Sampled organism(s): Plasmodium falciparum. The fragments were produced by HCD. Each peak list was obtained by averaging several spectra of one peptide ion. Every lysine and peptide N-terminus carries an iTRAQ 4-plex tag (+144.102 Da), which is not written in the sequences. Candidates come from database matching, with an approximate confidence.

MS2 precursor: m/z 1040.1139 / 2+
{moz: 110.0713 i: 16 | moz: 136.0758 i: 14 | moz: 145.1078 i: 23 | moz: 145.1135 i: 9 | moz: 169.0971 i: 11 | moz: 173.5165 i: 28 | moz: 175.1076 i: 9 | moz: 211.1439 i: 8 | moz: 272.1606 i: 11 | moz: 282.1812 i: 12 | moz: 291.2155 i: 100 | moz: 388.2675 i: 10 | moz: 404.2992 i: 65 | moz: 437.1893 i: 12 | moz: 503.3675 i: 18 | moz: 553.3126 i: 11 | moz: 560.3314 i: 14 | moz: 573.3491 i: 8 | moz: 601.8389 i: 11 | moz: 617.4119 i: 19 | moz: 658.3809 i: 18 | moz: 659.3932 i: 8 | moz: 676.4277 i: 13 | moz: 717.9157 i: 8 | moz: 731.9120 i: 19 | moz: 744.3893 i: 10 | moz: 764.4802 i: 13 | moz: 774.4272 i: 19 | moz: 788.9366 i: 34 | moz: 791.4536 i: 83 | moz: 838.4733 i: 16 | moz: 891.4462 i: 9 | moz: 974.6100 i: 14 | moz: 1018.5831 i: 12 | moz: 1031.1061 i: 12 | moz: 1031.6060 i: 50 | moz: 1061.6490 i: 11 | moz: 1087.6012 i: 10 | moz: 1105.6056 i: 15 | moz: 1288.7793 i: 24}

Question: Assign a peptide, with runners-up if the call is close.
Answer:
1) RYLVDLNSPLFNVLK, probability 0.99

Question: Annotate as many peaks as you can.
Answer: 136.0758 is Y immonium; 145.1078 is cleaved tag; 211.1439 is int(PL); 291.2155 is y1; 404.2992 is y2; 503.3675 is y3; 553.3126 is b8^2+; 560.3314 is b3-17; 601.8389 is b9^2+; 617.4119 is y4; 658.3809 is b10^2+; 676.4277 is b4; 731.9120 is b11^2+; 764.4802 is y5; 774.4272 is b5-17; 788.9366 is b12^2+; 791.4536 is b5; 838.4733 is b13^2+; 974.6100 is y7; 1018.5831 is b7; 1031.1061 is p-18^2+; 1031.6060 is p-17^2+; 1061.6490 is y8; 1087.6012 is b8-18; 1105.6056 is b8; 1288.7793 is y10

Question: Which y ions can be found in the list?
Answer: y1, y2, y3, y4, y5, y7, y8 and y10.

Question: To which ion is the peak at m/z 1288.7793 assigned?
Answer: m/z 1288.7793 represents y10, namely the last 10 residues (LNSPLFNVLK), charge 1+.

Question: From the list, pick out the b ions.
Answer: b4, b5, b7, b8, b9, b10, b11, b12 and b13.